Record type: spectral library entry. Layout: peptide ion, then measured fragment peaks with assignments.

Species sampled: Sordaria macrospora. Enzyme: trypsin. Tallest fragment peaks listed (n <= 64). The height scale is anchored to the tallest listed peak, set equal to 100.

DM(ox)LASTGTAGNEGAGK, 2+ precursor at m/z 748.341
263.069 : 100 [b(2)]; 1049.484 : 85 [y(12)]; 376.153 : 69 [b(3)]; 861.405 : 47 [y(10)]; 1120.522 : 44 [y(13)]; 962.451 : 41 [y(11)]; 182.045 : 37; 632.302 : 26 [y(7)];
447.190 : 21 [b(4)]; 1233.611 : 19 [y(14)]; 703.340 : 18 [y(8)]; 246.043 : 17; 804.384 : 14 [y(9)]; 716.328 : 13; 1031.468 : 13 [y(12)-H2O]; 332.194 : 13 [y(4)];
996.433 : 11; 129.102 : 10 [y(1)-H2O]; 204.133 : 10 [y(2)]; 1102.507 : 10 [y(13)-H2O]; 366.164 : 10; 789.387 : 9; 461.234 : 9 [y(5)]; 662.845 : 9;
199.071 : 7 [b(2)-CH4SO]; 575.273 : 7 [y(6)]; 312.155 : 6 [b(3)-CH4SO]; 127.039 : 6; 786.377 : 5 [y(9)-H2O]; 788.907 : 5; 147.113 : 5 [y(1)]; 986.478 : 5;
358.143 : 5 [b(3)-H2O]; 348.157 : 5 [a(3)]; 171.076 : 4; 944.427 : 4; 1013.454 : 4; 715.330 : 4; 275.171 : 3 [y(3)]; 828.344 : 3;
200.104 : 3; 843.396 : 3 [y(10)-H2O]; 198.619 : 3; 145.050 : 3; 1114.553 : 3; 1103.489 : 3 [y(13)-NH3]; 261.126 : 2 [int M(ox)L]; 730.344 : 2;
360.161 : 2; 130.086 : 2 [y(1)-NH3]; 369.248 : 2; 126.492 : 2; 154.098 : 2; 698.355 : 2; 157.134 : 2; 614.302 : 2;
419.197 : 2 [a(4)]; 175.118 : 2; 285.134 : 2; 539.054 : 2; 430.166 : 2; 126.477 : 2; 442.231 : 2; 341.118 : 2
Confidence: very high

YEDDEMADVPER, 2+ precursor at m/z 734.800
136.076 : 100 [imm. Y]; 500.282 : 97 [y(4)]; 1176.484 : 96 [y(10)]; 265.118 : 80 [a(2)]; 401.214 : 76 [y(3)]; 817.387 : 64 [y(7)]; 686.347 : 52 [y(6)]; 293.113 : 42 [b(2)];
615.309 : 37 [y(5)]; 946.432 : 31 [y(8)]; 1061.457 : 28 [y(9)]; 175.119 : 21 [y(1)]; 1305.521 : 16 [y(11)]; 408.139 : 15 [b(3)]; 360.104 : 14 [int EDD]; 202.085 : 12;
384.188 : 11 [y(3)-NH3]; 523.165 : 8 [b(4)]; 928.415 : 8 [y(8)-H2O]; 245.076 : 7 [int ED]; 342.095 : 6 [int EDD-H2O]; 634.194 : 5 [b(5)-H2O]; 1287.502 : 5 [y(11)-H2O]; 1158.469 : 5 [y(10)-H2O];
652.208 : 5 [b(5)]; 505.157 : 5 [b(4)-H2O]; 231.061 : 5 [int DD]; 102.054 : 4 [imm. E]; 471.133 : 4; 197.802 : 4; 969.303 : 3 [b(8)]; 304.160 : 3 [y(2)];
489.145 : 3 [int EDDE]; 247.107 : 3; 1123.348 : 3; 491.143 : 2 [int DDEM]; 544.179 : 2; 376.115 : 2 [int DEM]; 624.218 : 2 [a(5)]; 690.223 : 2;
119.049 : 2; 383.204 : 2 [y(3)-H2O]; 227.102 : 2 [int PE]; 602.176 : 2; 607.182 : 2; 707.234 : 2; 261.092 : 2 [int EM]; 377.132 : 2;
185.055 : 2; 314.146 : 2; 147.044 : 2; 341.180 : 1; 126.475 : 1; 301.839 : 1; 788.248 : 1; 390.132 : 1 [b(3)-H2O];
771.390 : 1; 227.068 : 1 [int ED-H2O]; 126.492 : 1; 561.182 : 1; 589.174 : 1; 678.235 : 1; 1061.215 : 1; 129.102 : 1
Confidence: very high

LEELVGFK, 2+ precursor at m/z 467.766
86.097 : 100 [imm. L/I]; 215.139 : 59 [a(2)]; 692.399 : 54 [y(6)]; 243.134 : 34 [b(2)]; 351.202 : 28 [y(3)]; 821.439 : 25 [y(7)]; 450.271 : 16 [y(4)]; 563.355 : 13 [y(5)];
674.385 : 10 [y(6)-H2O]; 147.113 : 9 [y(1)]; 372.176 : 8 [b(3)]; 72.080 : 7 [imm. V]; 294.181 : 7 [y(2)]; 688.392 : 7; 129.102 : 6 [y(1)-H2O]; 120.081 : 6 [imm. F];
219.149 : 6; 803.430 : 6 [y(7)-H2O]; 102.055 : 5 [imm. E]; 197.129 : 4; 130.086 : 3 [y(1)-NH3]; 259.093 : 3 [int EE]; 324.193 : 3; 575.307 : 3;
354.167 : 3 [b(3)-H2O]; 301.790 : 3; 167.154 : 2; 381.212 : 2; 389.252 : 2; 247.144 : 1; 528.274 : 1; 126.444 : 1;
518.301 : 1; 241.081 : 1 [int EE-H2O]
Confidence: very high